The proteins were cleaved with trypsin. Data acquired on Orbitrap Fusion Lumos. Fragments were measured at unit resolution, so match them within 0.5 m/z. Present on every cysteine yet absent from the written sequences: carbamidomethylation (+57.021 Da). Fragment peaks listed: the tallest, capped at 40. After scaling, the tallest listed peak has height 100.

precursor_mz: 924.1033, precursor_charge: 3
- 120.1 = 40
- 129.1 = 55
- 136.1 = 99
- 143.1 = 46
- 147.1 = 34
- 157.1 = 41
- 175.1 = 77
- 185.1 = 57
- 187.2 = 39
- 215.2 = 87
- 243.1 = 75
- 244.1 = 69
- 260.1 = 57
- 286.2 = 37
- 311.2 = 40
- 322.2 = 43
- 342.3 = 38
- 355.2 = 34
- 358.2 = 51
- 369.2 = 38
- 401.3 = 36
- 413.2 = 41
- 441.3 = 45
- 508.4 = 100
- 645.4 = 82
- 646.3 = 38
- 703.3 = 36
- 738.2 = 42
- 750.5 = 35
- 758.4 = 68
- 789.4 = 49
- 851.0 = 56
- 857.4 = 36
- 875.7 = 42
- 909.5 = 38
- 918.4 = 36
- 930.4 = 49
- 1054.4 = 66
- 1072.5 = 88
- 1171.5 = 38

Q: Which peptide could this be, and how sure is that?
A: LEDTGM[Oxidation]GLQM[Oxidation]QEYAVSQVLHWFR
Est. probability: 99%

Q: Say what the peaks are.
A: 508.4 = y3, 136.1 = imm(Y), 1072.5 = y8, 215.2 = a2, 645.4 = y4, 175.1 = y1, 243.1 = b2, 758.4 = y5, 358.2 = b3, 322.2 = y2, 157.1 = y1-H2O, 120.1 = imm(F), 646.3 = y4 13C, 1171.5 = y9, 857.4 = y6, 703.3 = y11++, 918.4 = prec-H2O+++